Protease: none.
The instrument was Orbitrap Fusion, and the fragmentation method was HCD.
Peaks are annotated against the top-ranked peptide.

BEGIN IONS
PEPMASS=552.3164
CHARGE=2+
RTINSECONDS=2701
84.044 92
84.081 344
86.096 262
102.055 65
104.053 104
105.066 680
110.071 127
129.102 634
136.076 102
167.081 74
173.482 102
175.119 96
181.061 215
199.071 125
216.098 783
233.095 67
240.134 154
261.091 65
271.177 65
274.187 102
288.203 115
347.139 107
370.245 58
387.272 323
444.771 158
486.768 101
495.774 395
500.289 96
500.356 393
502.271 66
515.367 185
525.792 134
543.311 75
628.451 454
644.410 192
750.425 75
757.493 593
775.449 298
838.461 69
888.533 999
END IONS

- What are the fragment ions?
  288.203,y(2) +RI
387.272,y(3) +V
500.356,y(4) +I
628.451,y(5) +K
757.493,y(6) +E
888.533,y(7) +M
444.771,y(7)^2
216.098,b(2) +SQ
347.139,b(3) +M
486.768,b(8)^2
271.177,y(2)-17
370.245,y(3)-17
500.289,y(8)-17^2
199.071,b(2)-17
543.311,precursor-18^2
233.095,internal-ME-28
261.091,internal-ME
502.271,internal-MEKI
84.044,imm. E-18
84.081,imm. K-17
86.096,imm. L/I
102.055,imm. E
104.053,imm. M

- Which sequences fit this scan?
  SQMEKIVRI
ID confidence: 0.99